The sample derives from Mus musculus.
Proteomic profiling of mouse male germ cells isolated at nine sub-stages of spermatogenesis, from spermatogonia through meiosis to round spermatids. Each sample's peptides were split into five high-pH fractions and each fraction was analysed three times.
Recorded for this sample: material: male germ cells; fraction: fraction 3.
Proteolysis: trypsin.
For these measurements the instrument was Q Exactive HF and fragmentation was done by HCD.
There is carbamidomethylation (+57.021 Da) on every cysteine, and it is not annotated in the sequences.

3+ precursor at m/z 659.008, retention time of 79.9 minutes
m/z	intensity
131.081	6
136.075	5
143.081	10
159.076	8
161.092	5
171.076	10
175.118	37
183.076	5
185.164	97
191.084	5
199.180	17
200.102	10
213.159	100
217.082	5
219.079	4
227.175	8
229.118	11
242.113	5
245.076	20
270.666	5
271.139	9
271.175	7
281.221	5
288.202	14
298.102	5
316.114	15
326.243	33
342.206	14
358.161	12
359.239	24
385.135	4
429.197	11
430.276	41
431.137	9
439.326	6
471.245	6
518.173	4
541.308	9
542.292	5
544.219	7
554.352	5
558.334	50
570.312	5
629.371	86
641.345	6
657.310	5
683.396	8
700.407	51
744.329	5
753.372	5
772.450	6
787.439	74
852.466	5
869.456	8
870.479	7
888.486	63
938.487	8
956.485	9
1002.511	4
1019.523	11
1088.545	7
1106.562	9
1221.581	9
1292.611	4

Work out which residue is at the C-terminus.
That is arginine (R).

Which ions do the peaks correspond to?
mz,ion
131.081,SA-CO internal
143.081,AA internal
159.076,SA internal
175.118,y1
185.164,a2
191.084,SM-CO internal
199.180,IL-CO internal
200.102,AQ internal
213.159,b2
217.082,DE-CO internal
219.079,SM internal
227.175,IL internal
229.118,LD internal
245.076,DE internal
271.139,AAQ internal
271.175,y2-NH3
288.202,y2
298.102,DEA-H2O internal
316.114,DEA internal
326.243,b3
358.161,LDE internal
359.239,y3
429.197,LDEA internal
430.276,y4
431.137,DEAD internal
439.326,b4
471.245,ILDE internal
541.308,y5-NH3
554.352,b5
558.334,y5
629.371,y6
683.396,b6
700.407,y7
787.439,y8
869.456,b8
870.479,y9-H2O
888.486,y9
938.487,b9-H2O
956.485,b9
1019.523,y10
1088.545,y11-H2O
1106.562,y11
1221.581,y12
1292.611,y13

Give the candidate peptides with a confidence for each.
IVILDEADSMTSAAQAALR, 99%

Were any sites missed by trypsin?
Missed sites: 0.

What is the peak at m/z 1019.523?
Peak at m/z 1019.523, assigned y10: the last 10 residues (MTSAAQAALR), charge 1+.

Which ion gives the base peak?
The ion b2 accounts for m/z 213.159: the first 2 residues (IV), charge 1+.

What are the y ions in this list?
y1, y2, y3, y4, y5, y6, y7, y8, y9, y10, y11, y12 and y13.